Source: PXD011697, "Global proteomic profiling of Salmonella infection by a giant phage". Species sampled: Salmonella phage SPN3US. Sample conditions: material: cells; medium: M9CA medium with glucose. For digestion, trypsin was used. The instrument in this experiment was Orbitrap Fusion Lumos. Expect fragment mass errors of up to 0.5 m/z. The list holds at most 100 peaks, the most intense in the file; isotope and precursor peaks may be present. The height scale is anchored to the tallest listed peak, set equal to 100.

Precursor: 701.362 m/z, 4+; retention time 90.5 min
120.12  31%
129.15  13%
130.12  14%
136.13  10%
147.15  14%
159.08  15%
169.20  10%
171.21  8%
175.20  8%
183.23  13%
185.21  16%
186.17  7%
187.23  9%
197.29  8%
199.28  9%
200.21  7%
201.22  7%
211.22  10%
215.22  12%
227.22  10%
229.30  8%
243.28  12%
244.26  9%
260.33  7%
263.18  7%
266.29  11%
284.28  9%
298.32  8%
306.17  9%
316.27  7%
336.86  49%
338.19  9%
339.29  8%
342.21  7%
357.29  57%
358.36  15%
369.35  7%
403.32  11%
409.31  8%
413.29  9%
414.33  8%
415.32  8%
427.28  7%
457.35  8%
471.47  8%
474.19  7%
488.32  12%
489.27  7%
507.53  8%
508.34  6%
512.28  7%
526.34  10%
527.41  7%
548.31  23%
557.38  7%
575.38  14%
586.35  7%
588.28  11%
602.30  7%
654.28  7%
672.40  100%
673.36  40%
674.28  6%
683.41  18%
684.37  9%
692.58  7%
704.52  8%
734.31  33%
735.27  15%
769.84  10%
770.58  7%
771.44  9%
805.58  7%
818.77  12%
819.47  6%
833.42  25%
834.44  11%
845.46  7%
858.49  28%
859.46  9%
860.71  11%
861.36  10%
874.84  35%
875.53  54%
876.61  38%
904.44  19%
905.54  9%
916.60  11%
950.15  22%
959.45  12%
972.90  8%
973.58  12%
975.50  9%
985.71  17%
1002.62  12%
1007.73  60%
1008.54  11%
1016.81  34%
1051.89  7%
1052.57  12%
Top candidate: ERFDWVAFDESRPLPVSVPSMPLK
Match probability: 99%
Modified residues: none
Elemental formula: C129H196N32O36S
Share of listed intensity explained: 52%
Bonds covered: 15 of 23
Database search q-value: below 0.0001
Measured neutral mass: 2801.419 Da
What each peak is: 120.12 immonium F; 129.15 y1-H2O; 130.12 y1-NH3; 147.15 y1; 159.08 immonium W; 260.33 y2; 336.86 y6++; 357.29 y3; 358.36 y3 isotope; 488.32 y4; 526.34 b8++; 548.31 b4; 557.38 y5-H2O; 575.38 y5; 672.40 y6; 673.36 y6 isotope; 734.31 b5; 735.27 b5 isotope; 769.84 b12++; 771.44 y7; 833.42 b6; 834.44 b6 isotope; 858.49 y8; 859.46 y8 isotope; 874.84 b14++; 904.44 b7; 905.54 b7 isotope; 950.15 y17++; 985.71 y18++; 1007.73 b17-H2O++; 1016.81 b17++